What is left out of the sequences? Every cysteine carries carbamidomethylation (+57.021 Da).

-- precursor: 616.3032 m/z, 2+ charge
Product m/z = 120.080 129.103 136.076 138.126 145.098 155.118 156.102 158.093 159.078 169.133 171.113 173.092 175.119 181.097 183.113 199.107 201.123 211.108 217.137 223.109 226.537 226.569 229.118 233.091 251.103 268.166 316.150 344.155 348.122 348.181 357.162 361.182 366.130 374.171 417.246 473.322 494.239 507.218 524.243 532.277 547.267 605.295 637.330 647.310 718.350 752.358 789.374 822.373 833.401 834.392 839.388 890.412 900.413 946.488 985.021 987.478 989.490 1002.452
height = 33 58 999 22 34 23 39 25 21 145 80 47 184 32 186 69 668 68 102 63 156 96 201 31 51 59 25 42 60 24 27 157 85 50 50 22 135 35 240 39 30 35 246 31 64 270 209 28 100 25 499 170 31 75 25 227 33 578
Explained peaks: y(1)+ +R 175.119, y(3)+ +LE 417.246, y(4)+ +D 532.277, y(5)+ +D 647.310, y(6)+ +A 718.350, y(7)+ +A 789.374, y(8)+ +T 890.412, y(9)+ +P 987.478, y(9)++ 494.239, y(1)-NH3+ 158.093, a(2)+ 217.137
Sequence: LMPTAADDLER (confidence 0.99)
Formula: C51H86N14O19S
Theoretical neutral mass: 1230.5914 Da
Intensity explained: 17%
Bond coverage: 8 of 10
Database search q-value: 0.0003
Looks chimeric with: EVYSDLYGER (2+, m/z 615.79): b(2)+ 229.118, y(3)+ 361.182, y(4)+ 524.243, y(5)+ 637.330, y(6)+ 752.358, y(7)+ 839.388, y(8)+ 1002.452

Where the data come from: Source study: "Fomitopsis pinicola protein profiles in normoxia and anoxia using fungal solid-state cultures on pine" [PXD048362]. The sample analysed here came from Fomitopsis pinicola. Digestion protease: trypsin. The mass spectrometer used for acquisition was Orbitrap Exploris 480.